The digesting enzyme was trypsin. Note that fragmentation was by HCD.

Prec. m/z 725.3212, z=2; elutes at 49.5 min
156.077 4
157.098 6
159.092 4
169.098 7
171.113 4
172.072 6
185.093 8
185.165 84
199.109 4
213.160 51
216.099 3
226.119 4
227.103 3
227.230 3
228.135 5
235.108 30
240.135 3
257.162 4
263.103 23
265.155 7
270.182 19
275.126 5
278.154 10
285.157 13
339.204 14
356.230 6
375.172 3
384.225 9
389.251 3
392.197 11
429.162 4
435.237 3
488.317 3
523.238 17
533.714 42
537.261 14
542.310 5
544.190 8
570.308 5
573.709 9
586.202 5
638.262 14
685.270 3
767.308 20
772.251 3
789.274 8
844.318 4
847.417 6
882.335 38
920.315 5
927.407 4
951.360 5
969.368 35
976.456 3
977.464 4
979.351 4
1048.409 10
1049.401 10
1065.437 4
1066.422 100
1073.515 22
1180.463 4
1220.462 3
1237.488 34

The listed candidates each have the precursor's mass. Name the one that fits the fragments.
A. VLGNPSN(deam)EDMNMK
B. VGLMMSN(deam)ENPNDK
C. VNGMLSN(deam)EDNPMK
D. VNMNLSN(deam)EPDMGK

Choose A, VLGNPSN(deam)EDMNMK. How many b and y ions match? 15 for A, 4 for B, 1 for C and 0 for D.

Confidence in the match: high
Annotated peaks: 157.098 int. PS-CO, 171.113 int. LG, 172.072 int. GN, 185.093 int. PS, 185.165 a2, 213.160 b2, 270.182 b3, 278.154 y2, 285.157 int. LGN, 356.230 a4, 375.172 y3-NH3, 384.225 b4, 392.197 y3, 429.162 int. PSN(deam)E, 523.238 y4, 533.714 y9 2+, 544.190 int. PSN(deam)ED, 638.262 y5, 767.308 y6, 882.335 y7, 927.407 b9, 951.360 y8-H2O, 969.368 y8, 1048.409 y9-H2O, 1049.401 y9-NH3, 1066.422 y9, 1180.463 y10, 1220.462 y11-NH3, 1237.488 y11